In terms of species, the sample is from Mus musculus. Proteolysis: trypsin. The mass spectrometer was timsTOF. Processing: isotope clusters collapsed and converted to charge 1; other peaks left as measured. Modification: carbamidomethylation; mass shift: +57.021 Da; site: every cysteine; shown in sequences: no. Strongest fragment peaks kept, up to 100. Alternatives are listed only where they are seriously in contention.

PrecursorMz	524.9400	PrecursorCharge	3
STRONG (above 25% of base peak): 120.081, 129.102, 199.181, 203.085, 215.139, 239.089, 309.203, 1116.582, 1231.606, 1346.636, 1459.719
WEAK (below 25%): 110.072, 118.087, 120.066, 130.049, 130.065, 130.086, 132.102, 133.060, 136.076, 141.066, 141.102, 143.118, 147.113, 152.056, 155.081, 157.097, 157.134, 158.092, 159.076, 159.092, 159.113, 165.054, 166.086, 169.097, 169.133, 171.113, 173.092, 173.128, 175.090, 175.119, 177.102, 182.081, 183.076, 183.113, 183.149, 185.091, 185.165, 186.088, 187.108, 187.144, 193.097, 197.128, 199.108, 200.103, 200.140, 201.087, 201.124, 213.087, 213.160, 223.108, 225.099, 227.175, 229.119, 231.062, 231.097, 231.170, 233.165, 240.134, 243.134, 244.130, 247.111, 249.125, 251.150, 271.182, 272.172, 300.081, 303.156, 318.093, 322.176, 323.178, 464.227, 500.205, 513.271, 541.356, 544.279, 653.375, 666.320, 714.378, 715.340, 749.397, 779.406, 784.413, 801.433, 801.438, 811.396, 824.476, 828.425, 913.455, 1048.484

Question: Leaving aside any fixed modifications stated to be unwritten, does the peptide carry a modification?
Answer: No modifications to list.

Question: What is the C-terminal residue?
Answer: Residue: arginine (R).

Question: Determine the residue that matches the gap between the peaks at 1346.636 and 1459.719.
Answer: A gap of 113.083 fits leucine or isoleucine (L/I), residue mass 113.084.

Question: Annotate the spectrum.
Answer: 175.119 y(1) | 272.172 y(2) | 541.356 y(4) | 271.182 y(4) 2+ | 801.438 y(6) | 1116.582 y(9) | 1231.606 y(10) | 1346.636 y(11) | 1459.719 y(12) | 227.175 b(2) | 158.092 y(1)-NH3 | 653.375 y(5)-NH3 | 784.413 y(6)-NH3 | 913.455 y(7)-NH3 | 199.181 a(2) | 300.081 internal-DDS-H2O | 318.093 internal-DDS

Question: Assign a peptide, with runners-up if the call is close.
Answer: ILDDSVEMEIRPR
Estimated probability: 99%
Other possibilities: none

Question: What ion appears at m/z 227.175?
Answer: The identity of the m/z 227.175 peak is b(2): the first 2 residues (IL), charge 1+.